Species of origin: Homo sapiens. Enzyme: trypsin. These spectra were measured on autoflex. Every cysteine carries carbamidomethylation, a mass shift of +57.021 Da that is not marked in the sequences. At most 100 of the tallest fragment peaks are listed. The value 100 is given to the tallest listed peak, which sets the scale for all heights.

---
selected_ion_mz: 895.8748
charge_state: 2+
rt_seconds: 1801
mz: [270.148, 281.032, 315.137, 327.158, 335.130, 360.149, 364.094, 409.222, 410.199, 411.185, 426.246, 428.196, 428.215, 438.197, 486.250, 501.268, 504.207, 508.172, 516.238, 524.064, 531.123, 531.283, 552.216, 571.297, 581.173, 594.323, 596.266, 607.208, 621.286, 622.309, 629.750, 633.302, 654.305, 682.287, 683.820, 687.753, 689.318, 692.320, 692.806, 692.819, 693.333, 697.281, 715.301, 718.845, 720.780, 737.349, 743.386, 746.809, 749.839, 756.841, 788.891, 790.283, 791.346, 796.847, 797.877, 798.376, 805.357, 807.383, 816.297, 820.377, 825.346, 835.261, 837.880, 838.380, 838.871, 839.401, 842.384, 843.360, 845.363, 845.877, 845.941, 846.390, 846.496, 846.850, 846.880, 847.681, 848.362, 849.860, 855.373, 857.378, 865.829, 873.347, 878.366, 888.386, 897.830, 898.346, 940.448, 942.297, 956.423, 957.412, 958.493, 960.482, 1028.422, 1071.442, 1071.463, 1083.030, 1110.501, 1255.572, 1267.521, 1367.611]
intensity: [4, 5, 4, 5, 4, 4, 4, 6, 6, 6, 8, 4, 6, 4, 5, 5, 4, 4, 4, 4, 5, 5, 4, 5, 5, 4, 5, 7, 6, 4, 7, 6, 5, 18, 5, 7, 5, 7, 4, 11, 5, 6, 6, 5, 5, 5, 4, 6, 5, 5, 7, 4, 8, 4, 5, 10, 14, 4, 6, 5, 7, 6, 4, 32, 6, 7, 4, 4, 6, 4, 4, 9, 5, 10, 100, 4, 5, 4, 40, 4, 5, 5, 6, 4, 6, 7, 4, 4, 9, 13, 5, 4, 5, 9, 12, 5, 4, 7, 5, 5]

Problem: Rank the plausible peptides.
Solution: T(ph)PEQALDTPGDCPPGR, probability 99%

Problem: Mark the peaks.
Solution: y4-NH3 (409.222), y4 (426.246), y8++ (428.196), QALD internal (428.215), b4-H3PO4 (438.197), b5 (607.208), b6-H3PO4 (622.309), PEQALD internal (654.305), y13-NH3++ (683.820), y13++ (692.320), y13++ isotope (692.819), b7-H3PO4 (737.349), y14++ (756.841), y15-NH3++ (796.847), y15++ (805.357), b8-H3PO4 (838.380), parent-H3PO4++ (846.880), y8 (855.373), y9 (956.423), y10 (1071.463), y12 (1255.572), b12-H3PO4 (1267.521)

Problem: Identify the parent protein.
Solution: Endosomal/lysosomal proton channel TMEM175 (TMEM175, Q9BSA9), residues 6 to 21.